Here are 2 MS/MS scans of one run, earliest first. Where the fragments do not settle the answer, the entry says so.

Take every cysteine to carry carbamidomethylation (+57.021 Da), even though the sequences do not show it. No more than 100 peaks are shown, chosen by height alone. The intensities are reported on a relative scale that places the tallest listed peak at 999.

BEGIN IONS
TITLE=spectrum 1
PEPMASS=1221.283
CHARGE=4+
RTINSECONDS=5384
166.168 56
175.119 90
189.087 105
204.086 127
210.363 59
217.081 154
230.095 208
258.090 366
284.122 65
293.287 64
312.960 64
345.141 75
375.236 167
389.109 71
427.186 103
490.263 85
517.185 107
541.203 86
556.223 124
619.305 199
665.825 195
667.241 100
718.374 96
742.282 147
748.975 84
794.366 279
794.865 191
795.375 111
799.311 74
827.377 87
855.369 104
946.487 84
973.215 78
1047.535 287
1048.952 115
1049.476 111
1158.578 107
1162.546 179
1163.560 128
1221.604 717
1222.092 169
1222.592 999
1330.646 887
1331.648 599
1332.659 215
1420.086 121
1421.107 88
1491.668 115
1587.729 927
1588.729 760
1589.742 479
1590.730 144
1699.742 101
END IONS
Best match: none found

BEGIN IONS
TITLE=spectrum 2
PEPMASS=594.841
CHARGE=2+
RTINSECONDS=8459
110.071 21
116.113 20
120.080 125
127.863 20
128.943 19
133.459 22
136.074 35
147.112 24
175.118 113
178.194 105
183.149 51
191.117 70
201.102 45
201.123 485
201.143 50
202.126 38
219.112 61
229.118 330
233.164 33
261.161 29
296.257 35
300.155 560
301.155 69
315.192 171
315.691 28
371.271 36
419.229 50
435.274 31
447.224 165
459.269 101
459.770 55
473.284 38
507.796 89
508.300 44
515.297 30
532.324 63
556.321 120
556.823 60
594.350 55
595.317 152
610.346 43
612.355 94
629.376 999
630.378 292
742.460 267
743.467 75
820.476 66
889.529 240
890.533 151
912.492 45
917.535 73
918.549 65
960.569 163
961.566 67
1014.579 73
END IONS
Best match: no peptide assigned

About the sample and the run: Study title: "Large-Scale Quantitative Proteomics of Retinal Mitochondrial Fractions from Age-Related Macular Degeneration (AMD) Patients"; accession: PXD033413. Taxon: Homo sapiens. enzyme=trypsin. Measurements were performed with Orbitrap Fusion Lumos as the instrument.